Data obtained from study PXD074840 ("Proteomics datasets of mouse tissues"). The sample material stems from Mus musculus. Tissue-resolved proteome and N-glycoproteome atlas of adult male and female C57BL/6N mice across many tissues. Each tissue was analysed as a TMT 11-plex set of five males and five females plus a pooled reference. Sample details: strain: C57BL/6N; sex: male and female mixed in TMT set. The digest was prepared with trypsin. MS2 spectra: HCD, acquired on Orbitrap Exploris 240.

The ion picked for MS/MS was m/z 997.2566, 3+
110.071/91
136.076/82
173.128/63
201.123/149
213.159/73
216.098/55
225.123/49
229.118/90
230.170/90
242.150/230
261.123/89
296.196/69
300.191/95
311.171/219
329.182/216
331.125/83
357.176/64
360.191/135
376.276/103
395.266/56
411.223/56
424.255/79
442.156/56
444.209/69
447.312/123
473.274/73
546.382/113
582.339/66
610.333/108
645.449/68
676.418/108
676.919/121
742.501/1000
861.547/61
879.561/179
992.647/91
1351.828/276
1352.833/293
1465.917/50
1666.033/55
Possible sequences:
1) LQSLVESQDLVISLLPYVLHPVVAK(tmt) (confidence 0.90)
Mods: a TMT 6/10/11-plex tag on K25 | Elemental formula: C137[13C]4H234N31[15N]O38 | Mass error: +0.4 ppm | Backbone bonds with an ion: 10 of 24 | Protein match: Alpha-aminoadipic semialdehyde synthase, mitochondrial (Aass, Q99K67) | Location: 540-564 | Precursor neutral mass: 2988.748 Da | Order not fixed by the main ion series: L1-Q2, L4-L15, P16-V18
Assigned peaks:
- 110.071: immonium H
- 136.076: immonium Y
- 173.128: internal SL-CO
- 201.123: internal SL
- 213.159: internal LV
- 216.098: internal QS
- 225.123: b(2)-NH3
- 229.118: internal VE
- 230.170: tag ion
- 242.150: b(2)
- 261.123: internal PY
- 296.196: internal PVV
- 300.191: internal SLV
- 311.171: b(3)-H2O
- 329.182: b(3)
- 331.125: internal SQD
- 357.176: internal QDL
- 360.191: internal PYV
- 376.276: y(1)
- 424.255: b(4)-H2O
- 444.209: internal VESQ
- 447.312: y(2)
- 473.274: internal LPYV
- 546.382: y(3)
- 610.333: internal PYVLH
- 645.449: y(4)
- 676.418: y(10)++
- 676.919: y(10)++ isotope
- 742.501: y(5)
- 879.561: y(6)
- 992.647: y(7)
- 1351.828: y(10)
- 1352.833: y(10) isotope